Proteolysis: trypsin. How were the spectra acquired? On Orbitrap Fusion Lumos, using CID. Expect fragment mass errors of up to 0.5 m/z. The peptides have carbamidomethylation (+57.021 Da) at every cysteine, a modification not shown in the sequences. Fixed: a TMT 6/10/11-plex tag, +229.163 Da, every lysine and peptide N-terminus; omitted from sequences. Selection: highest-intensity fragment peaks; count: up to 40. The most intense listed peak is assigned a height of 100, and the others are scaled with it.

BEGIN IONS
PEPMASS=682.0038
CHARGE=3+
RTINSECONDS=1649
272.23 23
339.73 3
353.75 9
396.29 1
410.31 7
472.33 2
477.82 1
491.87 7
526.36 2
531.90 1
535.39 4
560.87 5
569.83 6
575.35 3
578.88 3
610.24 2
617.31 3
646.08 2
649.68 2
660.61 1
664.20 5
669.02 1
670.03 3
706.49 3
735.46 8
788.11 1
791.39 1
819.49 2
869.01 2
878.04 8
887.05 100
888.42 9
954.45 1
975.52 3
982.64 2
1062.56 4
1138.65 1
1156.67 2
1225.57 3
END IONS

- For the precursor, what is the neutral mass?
  Computed: 2042.990 Da. Method: (m/z − 1.00728) × 3.

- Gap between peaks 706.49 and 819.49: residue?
  The match is leucine or isoleucine (L/I): gap 113.00, residue mass 113.08.

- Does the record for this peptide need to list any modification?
  No reportable modification.

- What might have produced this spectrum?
    ANGPHLYSSPTDSTDPR (confidence 0.99)

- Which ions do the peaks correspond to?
  y2+ = 272.23; b5++ = 353.75; b6++ = 410.31; b3+ = 472.33; b7++ = 491.87; b8-H2O++ = 526.36; b8++ = 535.39; b9-H2O++ = 569.83; y5+ = 575.35; b9++ = 578.88; y12++ = 670.03; b5+ = 706.49; b12++ = 735.46; y7+ = 791.39; b6+ = 819.49; b15-H2O++ = 878.04; b15++ = 887.05; y8+ = 888.42; y9+ = 975.52; b7+ = 982.64; y10+ = 1062.56; b9+ = 1156.67; y11+ = 1225.57